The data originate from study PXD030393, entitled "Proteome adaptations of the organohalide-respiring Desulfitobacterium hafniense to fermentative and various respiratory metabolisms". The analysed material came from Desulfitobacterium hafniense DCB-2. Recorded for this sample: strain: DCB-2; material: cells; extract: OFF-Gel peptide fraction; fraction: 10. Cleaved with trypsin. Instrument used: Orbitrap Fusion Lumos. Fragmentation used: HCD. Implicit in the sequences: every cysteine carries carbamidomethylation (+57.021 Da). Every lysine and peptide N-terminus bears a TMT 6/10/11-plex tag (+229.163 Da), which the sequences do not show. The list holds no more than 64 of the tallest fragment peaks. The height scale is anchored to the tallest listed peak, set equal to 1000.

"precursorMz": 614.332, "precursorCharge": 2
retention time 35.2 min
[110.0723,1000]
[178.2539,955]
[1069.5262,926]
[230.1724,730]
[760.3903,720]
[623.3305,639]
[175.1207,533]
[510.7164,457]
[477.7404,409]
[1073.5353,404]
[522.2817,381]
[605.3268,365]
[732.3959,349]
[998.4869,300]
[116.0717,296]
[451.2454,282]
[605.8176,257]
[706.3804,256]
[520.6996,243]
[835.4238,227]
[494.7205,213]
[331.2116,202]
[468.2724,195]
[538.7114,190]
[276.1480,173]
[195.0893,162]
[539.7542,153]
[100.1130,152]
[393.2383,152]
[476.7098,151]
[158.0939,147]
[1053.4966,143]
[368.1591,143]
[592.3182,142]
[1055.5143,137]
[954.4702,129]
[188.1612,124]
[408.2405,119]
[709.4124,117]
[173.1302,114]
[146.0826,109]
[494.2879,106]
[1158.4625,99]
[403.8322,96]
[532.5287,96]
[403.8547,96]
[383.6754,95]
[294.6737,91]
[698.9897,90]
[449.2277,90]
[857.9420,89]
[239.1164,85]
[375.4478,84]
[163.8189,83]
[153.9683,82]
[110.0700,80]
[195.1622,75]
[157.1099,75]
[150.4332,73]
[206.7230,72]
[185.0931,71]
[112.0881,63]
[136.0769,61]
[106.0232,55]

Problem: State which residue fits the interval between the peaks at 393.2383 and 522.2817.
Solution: Taking the difference yields 129.0434, in agreement with glutamate (E), residue mass 129.0426.

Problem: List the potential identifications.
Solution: YETHHGVR, confident

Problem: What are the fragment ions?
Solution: 175.1207 y1, 331.2116 y3, 468.2724 y4, 605.3268 y5, 706.3804 y6, 835.4238 y7, 393.2383 b1, 522.2817 b2, 623.3305 b3, 760.3903 b4, 449.2277 b5^2, 954.4702 b6, 477.7404 b6^2, 157.1099 y1-H2O, 158.0939 y1-NH3, 451.2454 y4-NH3, 494.2879 a2, 732.3959 a4, 605.8176 precursor-NH3^2, 195.0893 internal HG, 239.1164 internal TH, 368.1591 internal ETH, 110.0723 imm(H), 112.0881 imm(R-NH3), 136.0769 imm(Y), 230.1724 tag ion

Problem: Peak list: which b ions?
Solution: b1, b2, b3, b4, b5 and b6.

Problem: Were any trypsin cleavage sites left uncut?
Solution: Count: 0.

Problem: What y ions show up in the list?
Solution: y1, y3, y4, y5, y6 and y7.

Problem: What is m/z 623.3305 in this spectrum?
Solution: For m/z 623.3305, the assignment is b3: the first 3 residues (YET), charge 1+.